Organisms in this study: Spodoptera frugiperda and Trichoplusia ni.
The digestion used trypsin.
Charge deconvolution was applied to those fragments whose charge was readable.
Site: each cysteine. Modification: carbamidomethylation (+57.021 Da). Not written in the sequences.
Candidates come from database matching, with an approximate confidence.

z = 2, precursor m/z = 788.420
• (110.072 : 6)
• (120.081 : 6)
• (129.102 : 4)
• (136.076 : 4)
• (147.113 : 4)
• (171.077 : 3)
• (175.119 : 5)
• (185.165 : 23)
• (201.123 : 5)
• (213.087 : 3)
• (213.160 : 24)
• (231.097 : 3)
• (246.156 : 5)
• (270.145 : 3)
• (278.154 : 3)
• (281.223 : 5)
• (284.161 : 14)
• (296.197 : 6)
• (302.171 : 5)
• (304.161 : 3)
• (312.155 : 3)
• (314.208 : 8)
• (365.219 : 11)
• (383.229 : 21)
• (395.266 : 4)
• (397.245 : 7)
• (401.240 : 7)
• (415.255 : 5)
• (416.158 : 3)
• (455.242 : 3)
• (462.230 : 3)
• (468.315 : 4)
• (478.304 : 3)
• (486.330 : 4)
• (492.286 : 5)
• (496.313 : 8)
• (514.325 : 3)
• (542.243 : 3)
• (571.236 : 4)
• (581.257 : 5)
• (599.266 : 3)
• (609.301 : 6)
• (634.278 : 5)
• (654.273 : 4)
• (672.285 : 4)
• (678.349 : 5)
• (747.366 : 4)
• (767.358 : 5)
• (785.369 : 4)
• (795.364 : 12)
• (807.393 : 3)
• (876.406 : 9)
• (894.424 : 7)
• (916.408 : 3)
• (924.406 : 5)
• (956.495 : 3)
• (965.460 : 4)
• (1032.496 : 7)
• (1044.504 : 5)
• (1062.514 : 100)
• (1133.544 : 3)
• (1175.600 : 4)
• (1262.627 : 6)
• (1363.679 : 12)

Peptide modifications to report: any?
No modifications to list.

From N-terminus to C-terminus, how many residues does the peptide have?
Residues: 15.

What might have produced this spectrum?
IVTSLPASEGETIMK
Confidence: 99%

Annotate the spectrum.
[(129.102, "y1-H2O"), (147.113, "y1"), (185.165, "a2"), (201.123, "VT internal"), (213.087, "ET-H2O internal"), (213.160, "b2"), (231.097, "ET internal"), (278.154, "y2"), (284.161, "TSL-H2O internal"), (296.197, "b3-H2O"), (302.171, "TSL internal"), (314.208, "b3"), (383.229, "b4-H2O"), (401.240, "b4"), (486.330, "a5"), (492.286, "y4"), (496.313, "b5-H2O"), (514.325, "b5"), (571.236, "PASEGE internal"), (678.349, "y6"), (807.393, "y7"), (876.406, "y8-H2O"), (894.424, "y8"), (965.460, "y9"), (1044.504, "y10-H2O"), (1062.514, "y10"), (1175.600, "y11"), (1262.627, "y12"), (1363.679, "y13")]

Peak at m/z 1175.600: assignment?
m/z 1175.600, ion y11, the last 11 residues (LPASEGETIMK), charge 1+.